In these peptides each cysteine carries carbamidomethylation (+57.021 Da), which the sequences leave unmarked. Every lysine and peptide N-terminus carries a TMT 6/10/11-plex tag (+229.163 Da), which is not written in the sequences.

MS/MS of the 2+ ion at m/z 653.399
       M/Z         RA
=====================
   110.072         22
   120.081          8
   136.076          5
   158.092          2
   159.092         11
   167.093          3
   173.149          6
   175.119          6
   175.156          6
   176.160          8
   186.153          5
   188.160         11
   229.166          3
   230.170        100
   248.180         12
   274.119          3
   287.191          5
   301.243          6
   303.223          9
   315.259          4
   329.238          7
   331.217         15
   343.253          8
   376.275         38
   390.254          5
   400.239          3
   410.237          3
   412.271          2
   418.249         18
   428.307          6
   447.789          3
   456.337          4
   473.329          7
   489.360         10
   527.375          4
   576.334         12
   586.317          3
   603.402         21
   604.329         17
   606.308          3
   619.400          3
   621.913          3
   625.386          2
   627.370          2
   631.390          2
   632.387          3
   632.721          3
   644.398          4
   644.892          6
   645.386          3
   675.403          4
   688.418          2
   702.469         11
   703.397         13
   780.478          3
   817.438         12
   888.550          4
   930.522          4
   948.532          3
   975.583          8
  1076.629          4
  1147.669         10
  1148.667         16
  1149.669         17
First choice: TSWVNLK
P(correct): 0.99
Calculated mass: 1304.7858 Da; Intensity explained: 58%; Backbone bonds with an ion: 6 of 6; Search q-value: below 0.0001; Protein: Utrophin (Utrn, E9Q6R7); Measured neutral mass: 1304.783 Da; Residues whose order the peaks leave open: none
Peak annotations:
| m/z | ion |
|---|---|
| 159.092 | W immonium |
| 230.170 | intact tag |
| 303.223 | a1 |
| 331.217 | b1 |
| 376.275 | y1 |
| 390.254 | a2 |
| 400.239 | b2-18 |
| 418.249 | b2 |
| 489.360 | y2 |
| 576.334 | a3 |
| 586.317 | b3-18 |
| 603.402 | y3 |
| 604.329 | b3 |
| 644.398 | precursor-18^2+ |
| 644.892 | precursor-17^2+ |
| 675.403 | a4 |
| 702.469 | y4 |
| 703.397 | b4 |
| 817.438 | b5 |
| 888.550 | y5 |
| 930.522 | b6 |
| 975.583 | y6 |

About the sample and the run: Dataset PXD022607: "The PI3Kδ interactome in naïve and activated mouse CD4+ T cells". The biological source of the sample is Mus musculus. Conditions of this sample: material: CD4+ T cell blasts; extract: streptavidin affinity purification; mixed: p110δ-AviTag vs control pull-down, unstimulated vs TCR-stimulated. Proteolytic enzyme: trypsin. Recorded with HCD fragmentation (instrument: Q Exactive Plus).